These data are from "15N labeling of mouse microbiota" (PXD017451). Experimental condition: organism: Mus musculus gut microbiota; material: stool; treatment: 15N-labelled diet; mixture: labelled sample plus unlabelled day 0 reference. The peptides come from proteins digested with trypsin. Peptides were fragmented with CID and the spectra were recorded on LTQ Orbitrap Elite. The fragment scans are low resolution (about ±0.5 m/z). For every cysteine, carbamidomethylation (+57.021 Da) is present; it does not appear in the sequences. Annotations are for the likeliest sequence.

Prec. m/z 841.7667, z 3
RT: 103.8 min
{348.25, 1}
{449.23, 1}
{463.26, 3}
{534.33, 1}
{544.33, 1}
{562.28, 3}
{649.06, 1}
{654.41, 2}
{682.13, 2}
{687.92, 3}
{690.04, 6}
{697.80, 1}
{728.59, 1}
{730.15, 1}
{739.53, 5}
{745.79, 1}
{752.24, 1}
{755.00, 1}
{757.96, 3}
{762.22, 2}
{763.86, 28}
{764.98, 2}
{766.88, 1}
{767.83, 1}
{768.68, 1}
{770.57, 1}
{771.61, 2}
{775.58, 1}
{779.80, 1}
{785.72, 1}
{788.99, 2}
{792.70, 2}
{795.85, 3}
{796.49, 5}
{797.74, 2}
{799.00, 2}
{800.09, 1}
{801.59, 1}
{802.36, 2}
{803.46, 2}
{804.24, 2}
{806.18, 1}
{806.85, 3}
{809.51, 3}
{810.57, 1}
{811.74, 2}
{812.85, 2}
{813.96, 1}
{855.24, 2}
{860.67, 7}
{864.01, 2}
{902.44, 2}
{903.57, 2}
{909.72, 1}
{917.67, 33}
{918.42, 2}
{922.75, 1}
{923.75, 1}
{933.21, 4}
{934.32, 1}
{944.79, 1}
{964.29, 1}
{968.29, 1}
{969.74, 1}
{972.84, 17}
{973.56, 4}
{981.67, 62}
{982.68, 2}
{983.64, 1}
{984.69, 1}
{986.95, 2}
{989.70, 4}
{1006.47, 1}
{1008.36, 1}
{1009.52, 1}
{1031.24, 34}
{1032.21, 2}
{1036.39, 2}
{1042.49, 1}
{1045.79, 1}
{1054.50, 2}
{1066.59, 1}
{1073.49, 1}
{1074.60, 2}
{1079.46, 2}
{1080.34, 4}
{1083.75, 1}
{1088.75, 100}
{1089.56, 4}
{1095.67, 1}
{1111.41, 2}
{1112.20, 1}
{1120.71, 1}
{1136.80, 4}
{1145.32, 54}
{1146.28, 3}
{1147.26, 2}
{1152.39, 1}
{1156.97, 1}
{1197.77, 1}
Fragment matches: 1088.75 [b21++]; 981.67 [b19++]; 1145.32 [b22++]; 1031.24 [y9 or b10]; 917.67 [b18++]; 972.84 [b19-NH3++ or b19-H2O++]; 690.04 [y6]
Possible identities:
* VVGVAMFVDLETSSGDIIKDVNSK: doubtful